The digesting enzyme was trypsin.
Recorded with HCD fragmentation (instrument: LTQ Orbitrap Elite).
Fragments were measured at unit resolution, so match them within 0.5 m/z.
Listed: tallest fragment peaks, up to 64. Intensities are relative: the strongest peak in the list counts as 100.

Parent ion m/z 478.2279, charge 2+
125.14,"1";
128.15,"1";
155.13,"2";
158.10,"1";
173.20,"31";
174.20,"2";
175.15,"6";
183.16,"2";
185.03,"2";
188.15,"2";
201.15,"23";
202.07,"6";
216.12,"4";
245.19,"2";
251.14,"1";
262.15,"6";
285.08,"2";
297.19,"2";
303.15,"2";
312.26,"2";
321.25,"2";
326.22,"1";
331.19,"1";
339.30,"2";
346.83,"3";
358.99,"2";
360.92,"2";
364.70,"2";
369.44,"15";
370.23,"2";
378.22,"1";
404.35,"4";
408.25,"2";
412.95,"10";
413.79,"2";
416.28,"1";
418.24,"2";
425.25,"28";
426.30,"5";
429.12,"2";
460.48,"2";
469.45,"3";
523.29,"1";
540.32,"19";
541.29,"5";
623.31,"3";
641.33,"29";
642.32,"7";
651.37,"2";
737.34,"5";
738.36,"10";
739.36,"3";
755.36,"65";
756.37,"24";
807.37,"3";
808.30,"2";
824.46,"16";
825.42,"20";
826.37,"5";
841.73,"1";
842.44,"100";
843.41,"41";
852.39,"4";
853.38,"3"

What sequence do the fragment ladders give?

The neutral mass of the precursor (m/z 478.2279, 2+) is 954.441 Da.

Beginning at water plus a proton (19.018), read the y ions from the C-terminus:
y1 175.15: +156.13 = R
y2 262.15: +87.00 = S
y3 425.25: +163.10 = Y
y4 540.32: +115.07 = D
y5 641.33: +101.01 = T
y6 755.36: +114.03 = N
y7 842.44: +87.08 = S
Last y ion to MH+: 113.01 = L/I

b ladder (N-terminus first), start = proton (1.007):
b2 201.15: +200.14 = maybe A + E, or C + P, or L/I + S, or T + V; order not shown
b4 416.28: +215.13 = maybe K/Q + S, or N + T; order not shown

The spectrum matches ISNTDYSR, whose calculated mass is 954.441 Da. The mass differences alone cannot distinguish L from I.

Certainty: 99%
Ion assignments:
a2 173.20
y1 175.15
b2-18 183.16
b2 201.15
y2 262.15
b3-18 297.19
y6-18^2 369.44
y7-18^2 412.95
b4 416.28
y3 425.25
y3 13C 426.30
parent-18^2 469.45
y4 540.32
y4 13C 541.29
y5-18 623.31
y5 641.33
y5 13C 642.32
y6-18 737.34
y6-17 738.36
y6-17 13C 739.36
y6 755.36
y6 13C 756.37
y7-18 824.46
y7-17 825.42
y7-17 13C 826.37
y7 842.44
y7 13C 843.41